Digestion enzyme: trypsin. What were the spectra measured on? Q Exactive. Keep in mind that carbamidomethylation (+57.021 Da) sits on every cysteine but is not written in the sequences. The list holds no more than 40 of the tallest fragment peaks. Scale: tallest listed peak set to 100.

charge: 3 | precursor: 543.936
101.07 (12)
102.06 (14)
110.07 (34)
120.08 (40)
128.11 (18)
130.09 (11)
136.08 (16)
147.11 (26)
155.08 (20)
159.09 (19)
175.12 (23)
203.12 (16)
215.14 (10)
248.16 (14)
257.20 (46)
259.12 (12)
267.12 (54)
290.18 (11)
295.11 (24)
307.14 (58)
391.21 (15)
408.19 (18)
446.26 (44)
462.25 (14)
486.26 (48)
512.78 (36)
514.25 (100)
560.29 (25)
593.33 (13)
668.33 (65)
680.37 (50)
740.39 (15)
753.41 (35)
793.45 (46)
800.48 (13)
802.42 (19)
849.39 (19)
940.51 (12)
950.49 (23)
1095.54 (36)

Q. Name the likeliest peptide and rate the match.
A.
1) RGYHPGIWQIDCK - 99%

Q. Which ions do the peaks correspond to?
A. imm(Q) = 101.07, imm(H) = 110.07, y1-17 = 130.09, imm(Y) = 136.08, y1 = 147.11, imm(W) = 159.09, y4-18^2+ = 259.12, y2 = 307.14, b7^2+ = 391.21, a4 = 486.26, b4 = 514.25, b6 = 668.33, y6 = 849.39, b9 = 1095.54

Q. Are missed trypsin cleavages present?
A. 1 left uncut: after R1.

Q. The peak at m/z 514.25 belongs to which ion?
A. The peak at m/z 514.25 is the ion b4, which here means the first 4 residues (RGYH), charge 1+.

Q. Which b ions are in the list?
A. b4, b6, b7 and b9.

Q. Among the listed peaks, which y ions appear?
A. y1, y2 and y6.